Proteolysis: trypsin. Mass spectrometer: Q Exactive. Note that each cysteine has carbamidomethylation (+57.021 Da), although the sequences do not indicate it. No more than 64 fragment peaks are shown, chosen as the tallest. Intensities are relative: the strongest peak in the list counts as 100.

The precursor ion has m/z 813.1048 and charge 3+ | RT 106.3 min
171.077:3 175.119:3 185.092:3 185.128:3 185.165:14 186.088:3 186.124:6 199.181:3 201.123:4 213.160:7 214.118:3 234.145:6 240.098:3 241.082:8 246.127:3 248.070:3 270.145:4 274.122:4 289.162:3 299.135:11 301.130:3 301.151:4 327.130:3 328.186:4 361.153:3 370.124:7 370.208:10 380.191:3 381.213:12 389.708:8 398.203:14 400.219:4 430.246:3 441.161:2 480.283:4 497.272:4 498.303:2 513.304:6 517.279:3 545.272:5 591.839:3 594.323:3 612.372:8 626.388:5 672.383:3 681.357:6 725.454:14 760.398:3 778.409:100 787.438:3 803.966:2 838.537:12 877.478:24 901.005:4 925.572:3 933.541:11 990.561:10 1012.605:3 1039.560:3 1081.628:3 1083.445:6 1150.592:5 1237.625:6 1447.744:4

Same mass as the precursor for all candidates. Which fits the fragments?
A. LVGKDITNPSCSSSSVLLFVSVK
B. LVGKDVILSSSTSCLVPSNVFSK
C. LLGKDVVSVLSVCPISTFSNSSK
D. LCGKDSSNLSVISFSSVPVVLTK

B; LVGKDVILSSSTSCLVPSNVFSK.

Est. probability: 0.99
Ion assignments:
internal-PS	185.092
a2	185.165
internal-GK	186.124
internal-LS	201.123
b2	213.160
internal-NV	214.118
y2	234.145
internal-CL-CO	246.127
internal-SC	248.070
internal-CL	274.122
internal-PSN	299.135
internal-GKD	301.151
internal-DVI	328.186
internal-SCL	361.153
y3	381.213
y7++	389.708
internal-VPSN	398.203
internal-VGKD	400.219
y4	480.283
b5	513.304
internal-PSNVF	545.272
b12-H2O++	591.839
y5	594.323
b6	612.372
y6	681.357
b7	725.454
y7-H2O	760.398
y7	778.409
b8	838.537
y8	877.478
b9	925.572
y9	990.561
b10	1012.605
b11-H2O	1081.628
y10	1150.592
y11	1237.625
b14	1447.744